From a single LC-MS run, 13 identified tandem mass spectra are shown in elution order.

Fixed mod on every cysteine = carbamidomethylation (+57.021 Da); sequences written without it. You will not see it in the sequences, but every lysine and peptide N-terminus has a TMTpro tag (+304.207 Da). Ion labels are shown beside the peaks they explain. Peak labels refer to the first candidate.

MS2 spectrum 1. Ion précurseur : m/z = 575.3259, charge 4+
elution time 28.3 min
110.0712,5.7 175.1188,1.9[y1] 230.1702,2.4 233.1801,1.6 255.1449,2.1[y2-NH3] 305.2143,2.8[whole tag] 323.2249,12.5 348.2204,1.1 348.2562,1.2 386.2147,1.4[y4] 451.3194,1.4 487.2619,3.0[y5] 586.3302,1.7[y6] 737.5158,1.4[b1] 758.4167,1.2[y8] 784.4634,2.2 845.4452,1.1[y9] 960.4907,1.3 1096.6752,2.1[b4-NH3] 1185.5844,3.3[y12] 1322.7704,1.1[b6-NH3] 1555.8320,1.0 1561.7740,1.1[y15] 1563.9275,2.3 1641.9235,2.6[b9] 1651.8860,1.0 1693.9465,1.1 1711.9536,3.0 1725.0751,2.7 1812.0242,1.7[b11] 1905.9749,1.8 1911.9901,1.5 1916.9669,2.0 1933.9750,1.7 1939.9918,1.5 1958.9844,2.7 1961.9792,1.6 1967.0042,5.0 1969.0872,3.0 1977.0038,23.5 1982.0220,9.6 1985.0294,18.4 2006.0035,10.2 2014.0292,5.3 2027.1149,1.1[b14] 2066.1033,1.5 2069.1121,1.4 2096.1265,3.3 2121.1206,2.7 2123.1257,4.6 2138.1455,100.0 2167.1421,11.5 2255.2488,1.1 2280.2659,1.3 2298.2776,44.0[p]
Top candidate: KGYRPENSTAVTGGPR [probable, 90%]
Backbone bonds with an ion: 10 of 15
From protein: Activating signal cointegrator 1 complex subunit 2 (Ascc2, A0A8I6ANY1)

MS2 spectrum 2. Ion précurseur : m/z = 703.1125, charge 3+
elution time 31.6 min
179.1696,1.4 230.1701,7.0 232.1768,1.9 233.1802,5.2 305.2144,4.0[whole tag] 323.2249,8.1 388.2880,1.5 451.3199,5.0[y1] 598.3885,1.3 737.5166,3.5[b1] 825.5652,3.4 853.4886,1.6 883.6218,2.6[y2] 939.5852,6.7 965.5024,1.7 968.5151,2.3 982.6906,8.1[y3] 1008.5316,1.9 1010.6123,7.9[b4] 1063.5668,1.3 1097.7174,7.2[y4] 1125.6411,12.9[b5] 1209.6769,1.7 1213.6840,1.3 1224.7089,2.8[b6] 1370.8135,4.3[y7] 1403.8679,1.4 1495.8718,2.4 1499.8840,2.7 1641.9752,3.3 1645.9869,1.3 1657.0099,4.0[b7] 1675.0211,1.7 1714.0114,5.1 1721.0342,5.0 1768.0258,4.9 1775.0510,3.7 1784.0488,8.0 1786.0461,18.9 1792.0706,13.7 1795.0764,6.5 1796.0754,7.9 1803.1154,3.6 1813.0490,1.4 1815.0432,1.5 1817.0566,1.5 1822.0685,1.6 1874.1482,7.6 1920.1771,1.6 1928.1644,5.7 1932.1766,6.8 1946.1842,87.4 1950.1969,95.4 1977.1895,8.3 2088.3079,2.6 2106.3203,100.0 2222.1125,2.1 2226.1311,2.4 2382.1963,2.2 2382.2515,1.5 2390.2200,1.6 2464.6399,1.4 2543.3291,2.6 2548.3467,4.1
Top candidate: KSADDVKK [probable, 90%]
Backbone bonds with an ion: 5 of 7
From protein: Parvalbumin alpha (Pvalb, P02625)

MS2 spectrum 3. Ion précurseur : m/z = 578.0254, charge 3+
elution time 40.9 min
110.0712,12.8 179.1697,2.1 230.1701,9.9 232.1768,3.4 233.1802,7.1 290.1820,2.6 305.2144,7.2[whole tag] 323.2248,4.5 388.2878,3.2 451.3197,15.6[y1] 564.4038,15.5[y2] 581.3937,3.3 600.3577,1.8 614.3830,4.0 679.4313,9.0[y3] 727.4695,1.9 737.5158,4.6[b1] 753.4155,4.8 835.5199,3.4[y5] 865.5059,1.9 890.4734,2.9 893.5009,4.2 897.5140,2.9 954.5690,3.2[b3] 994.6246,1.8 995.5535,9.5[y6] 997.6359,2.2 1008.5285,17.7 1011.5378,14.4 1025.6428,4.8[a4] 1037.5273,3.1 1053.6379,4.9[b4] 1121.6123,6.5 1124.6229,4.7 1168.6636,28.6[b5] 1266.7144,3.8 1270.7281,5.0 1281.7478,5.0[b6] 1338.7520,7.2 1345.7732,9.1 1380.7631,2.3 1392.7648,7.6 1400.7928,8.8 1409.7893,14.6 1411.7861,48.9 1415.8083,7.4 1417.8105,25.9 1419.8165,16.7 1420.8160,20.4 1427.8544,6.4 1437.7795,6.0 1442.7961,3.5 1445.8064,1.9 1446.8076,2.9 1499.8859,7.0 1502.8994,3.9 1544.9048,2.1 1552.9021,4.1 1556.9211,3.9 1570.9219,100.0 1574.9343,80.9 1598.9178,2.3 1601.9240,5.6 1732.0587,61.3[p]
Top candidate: KCGVDIK [probable, 90%]
Backbone bonds with an ion: 6 of 6
From protein: Long-chain-fatty-acid--CoA ligase 6 (Acsl6, P33124)

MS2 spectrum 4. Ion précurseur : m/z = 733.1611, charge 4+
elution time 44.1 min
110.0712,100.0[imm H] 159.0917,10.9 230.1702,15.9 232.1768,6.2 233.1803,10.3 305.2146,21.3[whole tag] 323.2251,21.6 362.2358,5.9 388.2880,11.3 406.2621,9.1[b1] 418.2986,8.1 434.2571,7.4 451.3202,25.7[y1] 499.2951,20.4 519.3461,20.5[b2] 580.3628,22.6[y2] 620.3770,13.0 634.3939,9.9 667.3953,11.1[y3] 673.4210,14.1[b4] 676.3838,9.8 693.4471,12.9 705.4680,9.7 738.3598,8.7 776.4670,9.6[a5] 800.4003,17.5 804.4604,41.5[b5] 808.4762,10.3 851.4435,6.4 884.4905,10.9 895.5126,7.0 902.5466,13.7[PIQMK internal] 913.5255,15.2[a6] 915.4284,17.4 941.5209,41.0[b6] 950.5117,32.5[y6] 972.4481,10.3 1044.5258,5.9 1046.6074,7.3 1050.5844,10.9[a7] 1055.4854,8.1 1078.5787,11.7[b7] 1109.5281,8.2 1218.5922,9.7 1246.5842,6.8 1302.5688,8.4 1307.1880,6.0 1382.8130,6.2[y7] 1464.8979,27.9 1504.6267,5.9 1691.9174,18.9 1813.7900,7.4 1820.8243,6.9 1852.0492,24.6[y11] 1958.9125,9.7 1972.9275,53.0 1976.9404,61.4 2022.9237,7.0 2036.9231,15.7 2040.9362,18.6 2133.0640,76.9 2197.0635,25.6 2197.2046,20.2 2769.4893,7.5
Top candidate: TLPGMHHPIQMKPADSEK [confident, 99%]
Backbone bonds with an ion: 11 of 17
From protein: CUGBP Elav-like family member 2 (Celf2, Q792H5)

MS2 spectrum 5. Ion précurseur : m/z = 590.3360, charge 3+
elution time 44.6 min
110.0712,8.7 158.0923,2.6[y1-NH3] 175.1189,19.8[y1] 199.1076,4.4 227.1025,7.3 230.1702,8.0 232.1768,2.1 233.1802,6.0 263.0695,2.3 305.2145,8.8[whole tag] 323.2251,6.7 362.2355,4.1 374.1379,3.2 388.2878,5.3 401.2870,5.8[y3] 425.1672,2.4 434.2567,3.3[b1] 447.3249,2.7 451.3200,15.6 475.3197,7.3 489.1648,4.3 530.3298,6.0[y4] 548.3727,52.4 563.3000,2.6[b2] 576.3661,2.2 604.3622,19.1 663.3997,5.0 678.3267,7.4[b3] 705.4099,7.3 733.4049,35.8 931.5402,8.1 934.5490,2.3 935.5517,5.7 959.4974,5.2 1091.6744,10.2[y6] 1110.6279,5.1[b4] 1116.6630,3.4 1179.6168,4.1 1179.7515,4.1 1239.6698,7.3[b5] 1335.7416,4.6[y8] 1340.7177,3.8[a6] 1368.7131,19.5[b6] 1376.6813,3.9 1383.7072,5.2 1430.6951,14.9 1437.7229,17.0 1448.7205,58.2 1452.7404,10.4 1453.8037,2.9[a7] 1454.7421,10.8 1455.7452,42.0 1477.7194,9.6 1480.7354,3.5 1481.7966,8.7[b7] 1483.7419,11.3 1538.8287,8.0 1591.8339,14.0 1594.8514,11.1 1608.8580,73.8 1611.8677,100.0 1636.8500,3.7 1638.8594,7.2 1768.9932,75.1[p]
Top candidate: EEDKEELLR [probable, 90%]
Backbone bonds with an ion: 8 of 8
From protein: Mitogen-activated protein kinase 4 (Mapk4, Q63454)
Probable co-eluting peptide: GLEEPEM[Oxidation]DPK/3 at m/z 590.31, with 451.3200 [y1] | 475.3197 [b2] | 548.3727 [y2] | 604.3622 [b3] | 663.3997 [y3] | 733.4049 [b4] | 959.4974 [b6]

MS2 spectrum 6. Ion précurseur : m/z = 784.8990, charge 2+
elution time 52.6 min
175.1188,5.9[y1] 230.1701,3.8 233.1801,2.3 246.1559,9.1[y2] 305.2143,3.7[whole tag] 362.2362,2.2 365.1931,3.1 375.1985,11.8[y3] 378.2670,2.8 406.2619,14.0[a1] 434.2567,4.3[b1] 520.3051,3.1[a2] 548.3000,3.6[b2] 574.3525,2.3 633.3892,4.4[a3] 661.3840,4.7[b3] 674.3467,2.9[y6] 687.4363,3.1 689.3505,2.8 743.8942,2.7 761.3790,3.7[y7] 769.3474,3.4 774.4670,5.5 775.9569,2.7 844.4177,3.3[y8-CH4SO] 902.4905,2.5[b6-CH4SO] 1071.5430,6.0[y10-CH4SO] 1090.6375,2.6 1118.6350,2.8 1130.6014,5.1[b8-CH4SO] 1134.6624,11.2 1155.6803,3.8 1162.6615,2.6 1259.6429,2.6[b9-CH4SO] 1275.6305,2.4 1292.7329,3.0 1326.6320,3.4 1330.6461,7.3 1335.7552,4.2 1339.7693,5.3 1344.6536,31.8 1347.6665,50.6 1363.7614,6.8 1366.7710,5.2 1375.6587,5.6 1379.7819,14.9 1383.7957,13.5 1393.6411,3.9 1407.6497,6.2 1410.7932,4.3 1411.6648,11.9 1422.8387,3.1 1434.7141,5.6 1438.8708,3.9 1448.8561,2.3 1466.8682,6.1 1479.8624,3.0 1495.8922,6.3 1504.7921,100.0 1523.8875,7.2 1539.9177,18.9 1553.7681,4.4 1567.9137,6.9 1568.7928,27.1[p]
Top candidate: ENLM[Oxidation]SALDEAR [probable, 90%]
Backbone bonds with an ion: 8 of 10
From protein: Trifunctional purine biosynthetic protein adenosine-3 (Gart, A6JLG8)

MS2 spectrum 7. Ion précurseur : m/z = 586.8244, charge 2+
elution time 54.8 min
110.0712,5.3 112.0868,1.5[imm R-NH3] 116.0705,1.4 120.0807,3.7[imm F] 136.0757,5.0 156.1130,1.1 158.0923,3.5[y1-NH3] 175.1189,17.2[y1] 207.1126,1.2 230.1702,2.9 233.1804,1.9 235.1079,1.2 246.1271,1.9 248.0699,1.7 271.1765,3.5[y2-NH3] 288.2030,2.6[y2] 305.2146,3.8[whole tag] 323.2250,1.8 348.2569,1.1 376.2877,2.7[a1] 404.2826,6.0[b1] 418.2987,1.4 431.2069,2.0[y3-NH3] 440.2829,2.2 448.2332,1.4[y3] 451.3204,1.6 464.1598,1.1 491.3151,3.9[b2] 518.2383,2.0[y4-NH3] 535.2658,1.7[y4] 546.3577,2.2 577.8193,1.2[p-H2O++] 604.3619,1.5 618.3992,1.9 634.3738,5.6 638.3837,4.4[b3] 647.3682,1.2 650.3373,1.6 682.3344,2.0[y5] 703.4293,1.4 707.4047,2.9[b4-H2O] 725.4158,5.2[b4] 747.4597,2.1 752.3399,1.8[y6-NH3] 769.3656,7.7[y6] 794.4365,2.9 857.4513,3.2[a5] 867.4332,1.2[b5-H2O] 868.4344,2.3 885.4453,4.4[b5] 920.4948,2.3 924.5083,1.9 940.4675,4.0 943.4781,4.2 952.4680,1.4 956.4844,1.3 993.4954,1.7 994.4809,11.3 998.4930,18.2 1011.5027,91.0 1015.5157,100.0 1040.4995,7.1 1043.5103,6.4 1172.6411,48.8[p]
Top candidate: VSFSCLR [confident, 99%]
Backbone bonds with an ion: 6 of 6

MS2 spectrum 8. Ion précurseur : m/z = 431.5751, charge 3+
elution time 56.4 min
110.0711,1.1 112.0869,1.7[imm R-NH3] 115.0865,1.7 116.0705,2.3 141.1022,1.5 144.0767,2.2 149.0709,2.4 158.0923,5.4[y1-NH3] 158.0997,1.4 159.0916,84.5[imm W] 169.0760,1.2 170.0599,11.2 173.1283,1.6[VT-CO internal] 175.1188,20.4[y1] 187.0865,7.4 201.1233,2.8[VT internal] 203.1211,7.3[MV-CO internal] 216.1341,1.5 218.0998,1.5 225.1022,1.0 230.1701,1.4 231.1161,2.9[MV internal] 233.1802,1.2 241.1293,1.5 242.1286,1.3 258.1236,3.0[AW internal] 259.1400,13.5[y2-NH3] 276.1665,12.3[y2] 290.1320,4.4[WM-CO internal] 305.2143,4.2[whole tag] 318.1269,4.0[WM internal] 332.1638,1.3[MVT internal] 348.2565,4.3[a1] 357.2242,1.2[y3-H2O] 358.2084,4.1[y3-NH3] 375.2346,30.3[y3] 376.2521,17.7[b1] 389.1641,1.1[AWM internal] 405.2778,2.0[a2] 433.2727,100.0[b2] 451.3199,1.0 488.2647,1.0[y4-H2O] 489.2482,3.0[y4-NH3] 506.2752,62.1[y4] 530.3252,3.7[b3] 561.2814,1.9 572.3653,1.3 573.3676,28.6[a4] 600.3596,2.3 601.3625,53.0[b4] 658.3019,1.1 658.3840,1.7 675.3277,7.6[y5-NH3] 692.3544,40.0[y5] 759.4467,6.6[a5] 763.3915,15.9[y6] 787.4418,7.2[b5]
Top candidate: AGPAWMVTR [confident, 99%]
Backbone bonds with an ion: 8 of 8
From protein: Microtubule-associated protein 6 (Map6, Q63560)

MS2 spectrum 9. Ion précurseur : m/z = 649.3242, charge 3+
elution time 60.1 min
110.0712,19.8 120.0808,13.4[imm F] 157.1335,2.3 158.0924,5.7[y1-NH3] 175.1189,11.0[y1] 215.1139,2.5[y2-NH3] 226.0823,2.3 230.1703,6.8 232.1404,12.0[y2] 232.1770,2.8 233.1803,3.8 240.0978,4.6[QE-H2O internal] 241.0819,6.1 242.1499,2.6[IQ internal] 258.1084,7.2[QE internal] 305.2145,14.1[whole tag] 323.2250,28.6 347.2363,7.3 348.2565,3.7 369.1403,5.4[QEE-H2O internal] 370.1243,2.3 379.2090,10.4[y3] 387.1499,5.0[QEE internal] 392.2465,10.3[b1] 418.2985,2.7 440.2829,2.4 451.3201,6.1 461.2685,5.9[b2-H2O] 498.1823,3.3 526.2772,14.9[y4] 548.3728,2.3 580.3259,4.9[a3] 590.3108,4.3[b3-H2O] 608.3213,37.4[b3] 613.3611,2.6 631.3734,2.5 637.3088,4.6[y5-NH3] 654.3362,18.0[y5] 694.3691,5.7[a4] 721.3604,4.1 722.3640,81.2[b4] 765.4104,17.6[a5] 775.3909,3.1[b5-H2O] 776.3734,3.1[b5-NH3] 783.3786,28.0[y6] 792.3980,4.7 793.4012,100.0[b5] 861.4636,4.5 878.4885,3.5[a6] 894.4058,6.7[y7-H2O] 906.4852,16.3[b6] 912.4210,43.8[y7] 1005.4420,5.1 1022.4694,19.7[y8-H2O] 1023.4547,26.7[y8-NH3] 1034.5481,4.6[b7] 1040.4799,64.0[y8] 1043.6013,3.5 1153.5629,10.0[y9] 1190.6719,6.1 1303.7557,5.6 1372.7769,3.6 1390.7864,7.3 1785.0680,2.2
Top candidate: SSENAIQEEQFFGR [confident, 99%]
Backbone bonds with an ion: 12 of 13
From protein: Phospholipase D1 (Pld1, P70496)

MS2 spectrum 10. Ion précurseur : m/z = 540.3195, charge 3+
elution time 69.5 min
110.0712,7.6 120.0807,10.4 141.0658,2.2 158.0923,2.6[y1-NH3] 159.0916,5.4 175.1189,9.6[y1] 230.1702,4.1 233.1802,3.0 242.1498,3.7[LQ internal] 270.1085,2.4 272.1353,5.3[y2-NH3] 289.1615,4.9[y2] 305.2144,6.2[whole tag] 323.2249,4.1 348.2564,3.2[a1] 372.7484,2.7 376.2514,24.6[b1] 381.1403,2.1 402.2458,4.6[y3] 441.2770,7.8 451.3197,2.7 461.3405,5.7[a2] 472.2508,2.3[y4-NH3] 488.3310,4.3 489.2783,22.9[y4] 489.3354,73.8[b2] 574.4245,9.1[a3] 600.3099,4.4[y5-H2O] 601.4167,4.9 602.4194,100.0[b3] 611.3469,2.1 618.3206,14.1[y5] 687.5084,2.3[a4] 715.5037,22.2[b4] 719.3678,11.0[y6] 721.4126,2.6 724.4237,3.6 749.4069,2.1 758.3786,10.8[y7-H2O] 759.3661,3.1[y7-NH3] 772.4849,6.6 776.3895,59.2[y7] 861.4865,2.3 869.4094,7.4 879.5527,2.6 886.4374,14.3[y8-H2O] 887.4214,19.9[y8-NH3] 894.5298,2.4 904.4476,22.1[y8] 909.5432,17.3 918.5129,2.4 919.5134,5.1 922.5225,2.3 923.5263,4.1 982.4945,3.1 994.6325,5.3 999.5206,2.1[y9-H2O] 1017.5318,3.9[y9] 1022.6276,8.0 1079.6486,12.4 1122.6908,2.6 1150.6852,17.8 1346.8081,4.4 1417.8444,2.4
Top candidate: ALLLQGTESLNR [confident, 99%]
Backbone bonds with an ion: 11 of 11

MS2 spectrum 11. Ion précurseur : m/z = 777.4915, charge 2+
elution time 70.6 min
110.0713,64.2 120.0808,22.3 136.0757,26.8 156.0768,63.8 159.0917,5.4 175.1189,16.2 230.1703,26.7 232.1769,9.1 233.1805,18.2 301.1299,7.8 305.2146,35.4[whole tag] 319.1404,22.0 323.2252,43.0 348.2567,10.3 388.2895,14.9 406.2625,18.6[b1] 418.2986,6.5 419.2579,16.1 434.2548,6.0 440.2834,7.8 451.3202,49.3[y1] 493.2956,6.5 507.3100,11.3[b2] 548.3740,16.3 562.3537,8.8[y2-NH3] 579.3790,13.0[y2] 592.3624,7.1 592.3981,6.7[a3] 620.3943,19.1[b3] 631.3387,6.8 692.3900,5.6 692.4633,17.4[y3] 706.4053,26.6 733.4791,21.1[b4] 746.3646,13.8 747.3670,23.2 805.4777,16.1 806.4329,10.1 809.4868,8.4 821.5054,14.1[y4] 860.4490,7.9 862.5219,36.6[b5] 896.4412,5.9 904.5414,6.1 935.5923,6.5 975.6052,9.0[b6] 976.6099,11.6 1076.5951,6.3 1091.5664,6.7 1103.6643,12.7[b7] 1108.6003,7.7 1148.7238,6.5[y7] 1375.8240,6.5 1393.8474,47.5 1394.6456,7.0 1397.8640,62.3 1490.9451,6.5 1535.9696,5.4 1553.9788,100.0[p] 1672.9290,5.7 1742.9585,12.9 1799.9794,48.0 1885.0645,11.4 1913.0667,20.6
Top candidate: TTLLELQK [confident, 99%]
Backbone bonds with an ion: 7 of 7
From protein: Ubiquitin carboxyl-terminal hydrolase 34 (Usp34, A0A8I5ZVK3)

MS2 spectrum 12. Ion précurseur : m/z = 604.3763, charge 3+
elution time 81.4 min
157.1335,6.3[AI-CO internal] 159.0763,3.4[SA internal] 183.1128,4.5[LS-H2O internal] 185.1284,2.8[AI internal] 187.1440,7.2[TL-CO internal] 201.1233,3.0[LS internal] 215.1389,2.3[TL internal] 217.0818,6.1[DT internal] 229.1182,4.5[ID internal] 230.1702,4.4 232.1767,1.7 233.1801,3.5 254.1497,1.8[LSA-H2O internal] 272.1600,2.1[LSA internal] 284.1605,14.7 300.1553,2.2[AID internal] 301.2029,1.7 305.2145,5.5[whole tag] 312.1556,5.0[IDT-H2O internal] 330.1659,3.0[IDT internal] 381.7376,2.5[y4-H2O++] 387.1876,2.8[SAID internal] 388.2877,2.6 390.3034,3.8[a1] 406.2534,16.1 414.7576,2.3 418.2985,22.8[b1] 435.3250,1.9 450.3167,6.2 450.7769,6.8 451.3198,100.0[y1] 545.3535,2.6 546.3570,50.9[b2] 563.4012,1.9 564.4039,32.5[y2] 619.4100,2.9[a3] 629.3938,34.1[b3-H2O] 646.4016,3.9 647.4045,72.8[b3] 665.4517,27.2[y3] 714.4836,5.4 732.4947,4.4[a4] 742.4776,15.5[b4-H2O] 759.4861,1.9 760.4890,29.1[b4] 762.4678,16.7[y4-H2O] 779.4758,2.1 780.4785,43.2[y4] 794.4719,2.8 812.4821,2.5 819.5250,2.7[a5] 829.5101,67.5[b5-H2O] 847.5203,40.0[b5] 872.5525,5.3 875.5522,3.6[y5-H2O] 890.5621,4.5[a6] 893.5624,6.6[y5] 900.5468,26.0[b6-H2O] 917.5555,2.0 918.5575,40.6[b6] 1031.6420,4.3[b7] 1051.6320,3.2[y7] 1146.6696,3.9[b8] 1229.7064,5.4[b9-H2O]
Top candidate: IQTLSAIDTIK [confident, 99%]
Backbone bonds with an ion: 10 of 10
From protein: Galectin (Lgalsl, B4F7A3)

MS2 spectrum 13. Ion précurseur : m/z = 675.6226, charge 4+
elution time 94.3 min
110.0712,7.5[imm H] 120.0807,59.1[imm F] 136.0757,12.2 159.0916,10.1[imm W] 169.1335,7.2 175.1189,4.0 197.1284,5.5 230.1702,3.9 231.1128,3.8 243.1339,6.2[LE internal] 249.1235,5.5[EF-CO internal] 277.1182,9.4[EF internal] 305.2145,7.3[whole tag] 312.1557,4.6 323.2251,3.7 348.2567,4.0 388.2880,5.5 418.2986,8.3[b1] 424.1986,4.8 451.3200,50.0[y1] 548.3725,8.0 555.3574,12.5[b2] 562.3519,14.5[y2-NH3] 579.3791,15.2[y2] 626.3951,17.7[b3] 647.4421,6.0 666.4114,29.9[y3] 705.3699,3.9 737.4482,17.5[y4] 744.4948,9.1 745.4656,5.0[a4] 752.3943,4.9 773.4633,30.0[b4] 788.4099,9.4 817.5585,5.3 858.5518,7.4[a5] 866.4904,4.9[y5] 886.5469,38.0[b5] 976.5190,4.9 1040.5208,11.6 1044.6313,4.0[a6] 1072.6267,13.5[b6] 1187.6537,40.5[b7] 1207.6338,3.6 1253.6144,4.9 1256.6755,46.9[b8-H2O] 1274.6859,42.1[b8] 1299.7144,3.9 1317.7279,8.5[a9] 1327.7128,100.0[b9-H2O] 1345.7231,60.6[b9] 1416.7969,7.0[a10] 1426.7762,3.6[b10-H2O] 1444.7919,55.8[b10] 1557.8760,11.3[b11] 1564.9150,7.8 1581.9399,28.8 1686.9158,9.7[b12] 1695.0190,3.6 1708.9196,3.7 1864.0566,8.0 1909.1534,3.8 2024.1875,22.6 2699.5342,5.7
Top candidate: LHAFIWDSAVLEFEASQK [confident, 99%]
Backbone bonds with an ion: 17 of 17
From protein: Glutamate receptor ionotropic, NMDA 1 (Grin1, P35439)

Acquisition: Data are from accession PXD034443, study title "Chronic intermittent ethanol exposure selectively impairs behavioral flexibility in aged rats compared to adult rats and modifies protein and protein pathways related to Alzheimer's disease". This sample is of Rattus norvegicus origin. The proteins underwent trypsin digestion. Mass spectrometer used: Q Exactive HF.